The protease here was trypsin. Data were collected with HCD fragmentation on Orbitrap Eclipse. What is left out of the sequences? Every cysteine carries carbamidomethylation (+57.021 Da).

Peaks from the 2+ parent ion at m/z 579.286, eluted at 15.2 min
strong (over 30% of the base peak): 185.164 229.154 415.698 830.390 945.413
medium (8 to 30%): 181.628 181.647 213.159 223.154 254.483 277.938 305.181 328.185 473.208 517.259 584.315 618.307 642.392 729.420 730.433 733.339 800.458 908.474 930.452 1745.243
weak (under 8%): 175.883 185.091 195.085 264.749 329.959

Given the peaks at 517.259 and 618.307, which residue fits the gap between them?
Peak-to-peak difference 101.048; matches threonine (T), residue mass 101.048.

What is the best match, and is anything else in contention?
LVDPDTPDSAK [99%]

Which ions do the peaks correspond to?
185.164: a(2); 213.159: b(2); 305.181: y(3); 328.185: b(3); 415.698: y(8)++; 473.208: y(9)++; 517.259: y(5); 618.307: y(6); 733.339: y(7); 830.390: y(8); 945.413: y(9)

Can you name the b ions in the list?
b2 and b3.

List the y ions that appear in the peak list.
y3, y5, y6, y7, y8 and y9.

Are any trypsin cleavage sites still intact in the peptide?
None.